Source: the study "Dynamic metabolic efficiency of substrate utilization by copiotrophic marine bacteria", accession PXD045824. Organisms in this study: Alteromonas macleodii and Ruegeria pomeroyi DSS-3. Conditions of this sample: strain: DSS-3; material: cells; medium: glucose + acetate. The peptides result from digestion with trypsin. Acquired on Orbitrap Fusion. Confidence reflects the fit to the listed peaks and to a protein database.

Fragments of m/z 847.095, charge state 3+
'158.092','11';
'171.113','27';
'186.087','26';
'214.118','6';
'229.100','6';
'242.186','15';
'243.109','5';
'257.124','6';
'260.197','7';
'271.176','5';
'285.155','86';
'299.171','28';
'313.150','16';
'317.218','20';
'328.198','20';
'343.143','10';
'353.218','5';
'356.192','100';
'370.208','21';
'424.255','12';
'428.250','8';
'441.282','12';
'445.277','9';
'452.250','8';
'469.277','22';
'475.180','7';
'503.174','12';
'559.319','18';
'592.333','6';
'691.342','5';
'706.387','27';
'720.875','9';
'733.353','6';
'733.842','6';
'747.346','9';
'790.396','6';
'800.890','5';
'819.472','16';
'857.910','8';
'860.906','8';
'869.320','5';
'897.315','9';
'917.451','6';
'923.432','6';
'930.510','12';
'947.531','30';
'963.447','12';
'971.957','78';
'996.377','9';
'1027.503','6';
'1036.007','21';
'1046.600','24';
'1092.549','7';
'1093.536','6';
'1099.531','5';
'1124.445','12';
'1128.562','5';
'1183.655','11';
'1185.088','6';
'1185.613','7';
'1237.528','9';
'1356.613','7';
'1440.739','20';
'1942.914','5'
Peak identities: 260.197 y2 +LK, 317.218 y3 +G, 445.277 y4 +Q, 559.319 y5 +N, 706.387 y6 +F, 819.472 y7 +I, 947.531 y8 +Q, 1046.600 y9 +V, 1183.655 y10 +H, 592.333 y10^2, 1440.739 y12 +PC(cam), 720.875 y12^2, 800.890 y13^2 +C(cam), 857.910 y14^2 +N, 923.432 y15^2 +M, 1942.914 y16 +P, 971.957 y16^2, 1036.007 y17^2 +K, 1092.549 y18^2 +L, 1185.088 y20^2 +NA, 790.396 y20^3, 171.113 b2 +AV, 285.155 b3 +N, 356.192 b4 +A, 469.277 b5 +L, 1099.531 b10, 1356.613 b12 +PC(cam), 747.346 b13^2 +H, 860.906 b15^2 +VQ, 917.451 b16^2 +I, 242.186 y2-H2O, 428.250 y4-NH3, 930.510 y8-NH3, 963.447 y16-NH3^2, 452.250 b5-NH3, 328.198 a4, 441.282 a5, 158.092 internal NA-CO, 186.087 internal NA, 214.118 internal VN, 229.100 internal PM, 243.109 internal NQ, 299.171 internal NAL, 343.143 internal PMN, 503.174 internal PMNC(cam)
Ranking:
* AVNALKPMNC(cam)PC(cam)HVQIFNQGLK | 99%
Calculated monoisotopic mass: 2538.2658 Da
Backbone bonds with an ion: 18 of 21
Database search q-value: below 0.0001
From protein: Threonine--tRNA ligase (thrS, Q5LTX8)
Organism: Ruegeria pomeroyi
Stretches of unproven order: A1-V2, P11-C12, L21-K22